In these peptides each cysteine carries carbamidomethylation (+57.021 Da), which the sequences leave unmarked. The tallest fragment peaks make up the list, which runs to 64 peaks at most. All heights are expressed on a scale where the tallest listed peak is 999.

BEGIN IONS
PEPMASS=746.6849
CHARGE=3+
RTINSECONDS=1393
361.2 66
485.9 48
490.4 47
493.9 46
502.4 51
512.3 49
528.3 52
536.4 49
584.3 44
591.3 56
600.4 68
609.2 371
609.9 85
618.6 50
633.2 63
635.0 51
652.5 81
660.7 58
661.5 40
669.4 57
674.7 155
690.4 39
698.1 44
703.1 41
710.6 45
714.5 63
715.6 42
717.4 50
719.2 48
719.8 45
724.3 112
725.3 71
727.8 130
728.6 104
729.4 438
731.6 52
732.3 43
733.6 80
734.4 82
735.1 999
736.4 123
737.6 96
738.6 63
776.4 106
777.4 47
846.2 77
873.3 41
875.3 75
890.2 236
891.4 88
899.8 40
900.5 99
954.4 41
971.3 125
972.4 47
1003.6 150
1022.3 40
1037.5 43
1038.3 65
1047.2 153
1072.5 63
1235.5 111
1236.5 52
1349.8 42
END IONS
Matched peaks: y(3) (361.2), y(4) (490.4), b(5)-NH3 (512.3), y(5) (591.3), b(11)-H2O++ (609.2), b(12)++ (674.7), y(6) (719.2), y(7) (776.4), y(7) isotope (777.4), y(8) (890.2), b(8) (900.5), b(9)-NH3 (954.4), b(9) (971.3), b(9) isotope (972.4), y(9) (1003.6), b(10) (1072.5), b(11) (1235.5), b(11) isotope (1236.5)
Peptide call: QGDDLEELATYINGQTEDVK
Assignment confidence: 0.99
Not ruled out: n/a
Molecular formula: C94H148N24O39
Mass error: -0.3 ppm
Bonds covered: 10 of 19
Precursor neutral mass: 2237.033 Da

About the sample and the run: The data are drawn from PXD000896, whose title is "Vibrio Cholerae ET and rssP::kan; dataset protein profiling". Sample origin: Vibrio cholerae. Experimental condition: strain: N16961 (El Tor O1); material: culture supernatant; genotype: wild type; medium: LB broth; fraction: gel segment 10. Digest: trypsin. Measurements were performed with LTQ Orbitrap Velos as the instrument. Fragment tolerance: 0.5 m/z.